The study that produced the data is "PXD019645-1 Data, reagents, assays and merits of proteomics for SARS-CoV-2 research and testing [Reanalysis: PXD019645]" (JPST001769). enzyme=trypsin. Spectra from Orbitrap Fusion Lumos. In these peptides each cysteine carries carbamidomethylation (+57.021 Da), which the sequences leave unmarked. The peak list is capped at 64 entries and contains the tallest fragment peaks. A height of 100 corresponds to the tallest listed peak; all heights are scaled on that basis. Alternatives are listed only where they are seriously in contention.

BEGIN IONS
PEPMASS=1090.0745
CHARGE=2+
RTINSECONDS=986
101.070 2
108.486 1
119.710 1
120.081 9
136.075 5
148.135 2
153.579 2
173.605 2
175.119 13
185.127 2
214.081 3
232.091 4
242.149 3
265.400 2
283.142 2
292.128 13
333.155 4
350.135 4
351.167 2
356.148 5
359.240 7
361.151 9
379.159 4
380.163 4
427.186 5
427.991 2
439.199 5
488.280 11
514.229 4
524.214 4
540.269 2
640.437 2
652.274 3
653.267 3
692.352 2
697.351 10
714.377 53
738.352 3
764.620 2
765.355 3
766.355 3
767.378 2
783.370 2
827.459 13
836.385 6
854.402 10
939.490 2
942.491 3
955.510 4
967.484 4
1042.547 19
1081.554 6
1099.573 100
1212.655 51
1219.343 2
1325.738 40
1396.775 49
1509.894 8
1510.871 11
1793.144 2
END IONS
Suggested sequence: SGSFYQLALLGSQIPEEALR
Chance of being right: 99%
Modified residues: none; Chemical formula: C98H155N25O31; Monoisotopic mass: 2178.1321 Da; Error: +1.1 ppm; Bond coverage: 13 of 19; Order not shown by the fragments: S1-S3, Y5-L7, P15-E16, A18-L19
Fragment annotation:
- 175.119: y1
- 359.240: y3
- 488.280: y4
- 714.377: y6
- 827.459: y7
- 955.510: y8
- 1042.547: y9
- 1099.573: y10
- 1212.655: y11
- 1325.738: y12
- 1396.775: y13
- 232.091: b3
- 379.159: b4
- 783.370: b7
- 854.402: b8
- 967.484: b9
- 697.351: y6-17
- 214.081: b3-18
- 361.151: b4-18
- 524.214: b5-18
- 652.274: b6-18
- 765.355: b7-18
- 836.385: b8-18
- 351.167: a4
- 939.490: a9
- 1081.554: precursor-17(2+)
- 185.127: int LA
- 242.149: int QL
- 292.128: int YQ
- 439.199: int FYQ
- 101.070: Q immonium
- 120.081: F immonium
- 136.075: Y immonium